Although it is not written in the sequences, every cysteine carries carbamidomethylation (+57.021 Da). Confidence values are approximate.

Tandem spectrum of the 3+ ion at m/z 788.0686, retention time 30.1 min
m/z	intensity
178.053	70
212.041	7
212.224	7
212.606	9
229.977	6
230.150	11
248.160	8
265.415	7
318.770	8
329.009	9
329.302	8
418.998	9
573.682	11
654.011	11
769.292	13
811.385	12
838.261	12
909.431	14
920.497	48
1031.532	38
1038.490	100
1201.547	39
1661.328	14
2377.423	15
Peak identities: y2-H2O (230.150), y2 (248.160), b7 (909.431), y9 (920.497), y10-NH3 (1031.532), b8 (1038.490), b9 (1201.547)
Putative peptide: YYRPTEVEYLQGDSTKALTK
Posterior probability: 0.90
Molecular formula: C106H164N26O35
Backbone bonds with an ion: 5 of 19
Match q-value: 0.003
Protein: GDP-mannose 4,6 dehydratase (gmds, A0A1S3KJC7)
Location: 328-347
Order not fixed by the main ion series: Y1-V7, L10-Q11, G12-L18, T19-K20

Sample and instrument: Origin (species): Salmo salar. The sample: material: skin mucus; time: 7 weeks of feeding. The digest was prepared with trypsin. Fragmentation: HCD; instrument: Q Exactive.